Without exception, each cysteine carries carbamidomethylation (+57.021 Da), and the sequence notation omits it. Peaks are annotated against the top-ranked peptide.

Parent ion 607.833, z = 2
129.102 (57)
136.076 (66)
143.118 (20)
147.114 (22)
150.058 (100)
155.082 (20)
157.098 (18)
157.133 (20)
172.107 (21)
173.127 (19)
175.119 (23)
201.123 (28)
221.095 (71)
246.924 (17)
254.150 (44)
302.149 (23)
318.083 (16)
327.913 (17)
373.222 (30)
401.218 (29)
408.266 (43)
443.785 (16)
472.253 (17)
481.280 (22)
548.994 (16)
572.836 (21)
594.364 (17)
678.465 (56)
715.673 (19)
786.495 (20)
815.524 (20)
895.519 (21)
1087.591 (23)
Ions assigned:
y1 +M: 150.06
y2 +A: 221.10
b2 +VG: 157.10
b6: 481.28
b7 +L: 594.36
b10 +PFG: 895.52
a2: 129.10
internal PGV: 254.15
internal PFG: 302.15
internal PFGV: 401.22
Call: VGAPGVLPFGVAM (very high, 99%)
Modified residues: none
Theoretical neutral mass: 1213.6529 Da
Backbone bonds with an ion: 6 of 12
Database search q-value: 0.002
Protein: Acyl-CoA dehydrogenase (Rmet_0944, Q1LPU6)
Protein positions: 84-96
Termini: one end was not made by the enzyme
Residues the ladder does not order: V1-G2, A3-V6, P8-G10

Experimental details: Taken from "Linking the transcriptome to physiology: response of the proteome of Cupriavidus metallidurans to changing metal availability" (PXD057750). The sample originates from Cupriavidus metallidurans CH34. Recorded for this sample: medium: Tris-buffered mineral salt medium with sodium gluconate. Proteolytic enzyme: trypsin. Spectra were acquired by HCD fragmentation; the instrument was Orbitrap Exploris 480.